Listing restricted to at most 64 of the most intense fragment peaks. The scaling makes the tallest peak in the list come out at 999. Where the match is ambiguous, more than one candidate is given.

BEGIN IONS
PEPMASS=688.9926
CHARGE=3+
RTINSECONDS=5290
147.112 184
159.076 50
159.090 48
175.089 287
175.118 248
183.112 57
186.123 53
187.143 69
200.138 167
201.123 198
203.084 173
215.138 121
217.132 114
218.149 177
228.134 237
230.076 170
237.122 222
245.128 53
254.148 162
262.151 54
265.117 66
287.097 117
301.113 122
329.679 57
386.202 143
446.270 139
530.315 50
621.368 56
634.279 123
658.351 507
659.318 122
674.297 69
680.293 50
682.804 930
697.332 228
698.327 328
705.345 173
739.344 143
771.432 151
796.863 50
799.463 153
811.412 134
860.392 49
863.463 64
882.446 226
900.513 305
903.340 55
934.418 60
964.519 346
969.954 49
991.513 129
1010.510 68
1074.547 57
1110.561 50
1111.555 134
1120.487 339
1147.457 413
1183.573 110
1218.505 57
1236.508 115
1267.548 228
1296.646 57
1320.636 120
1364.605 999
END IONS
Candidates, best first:
- AMGTLNIPFGENDRESDAK (very high, 99%)
PTMs: none; Calculated mass: 2063.9582 Da; Intensity explained: 42%; Bonds covered: 9 of 18; Protein: GNAO (MEDL_18185, A0A8S3RAD4); Neutral mass: 2063.956 Da; Order not fixed by the main ion series: A1-M2, G3-N6, G10-E11, N12-D13, R14-D17
Marked peaks:
147.112  y1
218.149  y2
705.345  y6
934.418  y8
1120.487  y10
1267.548  y11
634.279  y11(2+)
1364.605  y12
682.804  y12(2+)
739.344  y13(2+)
203.084  b2
200.138  y2-H2O
201.123  y2-NH3
674.297  y12-NH3(2+)
175.089  a2
301.113  GEN internal
386.202  GTLN internal
Probable co-eluting peptide: GKPLSYYTGSELLPDTVAR, charge 3, m/z 689.70; its peaks: y1 175.118, b2 186.123, y4 446.270, y6 658.351, y7 771.432, b12 1296.646

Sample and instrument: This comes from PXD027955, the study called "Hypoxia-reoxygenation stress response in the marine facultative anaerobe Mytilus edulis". Taxonomy: Mytilus edulis. Sample details: material: digestive gland mitochondria; extract: phosphoprotein enrichment; treatment: normoxic control. Protease for the digest: trypsin. For these measurements the instrument was Q Exactive.